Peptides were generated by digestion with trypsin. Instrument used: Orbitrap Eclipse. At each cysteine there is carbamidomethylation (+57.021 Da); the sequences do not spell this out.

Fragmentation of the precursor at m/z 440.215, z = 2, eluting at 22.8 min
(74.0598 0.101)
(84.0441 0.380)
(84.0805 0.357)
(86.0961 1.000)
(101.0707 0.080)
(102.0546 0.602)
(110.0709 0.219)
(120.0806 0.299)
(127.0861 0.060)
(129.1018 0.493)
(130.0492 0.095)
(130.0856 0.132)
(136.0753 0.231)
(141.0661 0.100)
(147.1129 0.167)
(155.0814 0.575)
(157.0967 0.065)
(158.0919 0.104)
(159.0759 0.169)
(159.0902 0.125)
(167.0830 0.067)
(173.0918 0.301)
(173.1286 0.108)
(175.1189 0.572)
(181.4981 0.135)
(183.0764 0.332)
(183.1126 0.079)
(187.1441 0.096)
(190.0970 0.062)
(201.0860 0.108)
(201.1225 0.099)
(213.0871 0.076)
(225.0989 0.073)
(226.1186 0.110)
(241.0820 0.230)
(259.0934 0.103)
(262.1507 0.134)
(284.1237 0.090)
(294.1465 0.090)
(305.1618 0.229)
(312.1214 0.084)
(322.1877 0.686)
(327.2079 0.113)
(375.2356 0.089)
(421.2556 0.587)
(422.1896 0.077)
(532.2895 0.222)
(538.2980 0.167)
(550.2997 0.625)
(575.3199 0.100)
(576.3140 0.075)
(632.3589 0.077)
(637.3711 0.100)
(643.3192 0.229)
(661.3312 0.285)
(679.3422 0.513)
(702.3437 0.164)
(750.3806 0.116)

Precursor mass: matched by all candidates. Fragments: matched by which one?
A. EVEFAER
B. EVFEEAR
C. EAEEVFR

The peptide is EAEEVFR (C).

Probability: 99%
Labelled peaks: 84.0441 [immonium E-H2O], 102.0546 [a1], 120.0806 [immonium F], 158.0919 [y1-NH3], 173.0918 [a2], 175.1189 [y1], 183.0764 [b2-H2O], 201.0860 [b2], 241.0820 [internal-EE-H2O], 259.0934 [internal-EE], 305.1618 [y2-NH3], 312.1214 [b3-H2O], 322.1877 [y2], 421.2556 [y3], 532.2895 [y4-H2O], 550.2997 [y4], 661.3312 [y5-H2O], 679.3422 [y5], 750.3806 [y6]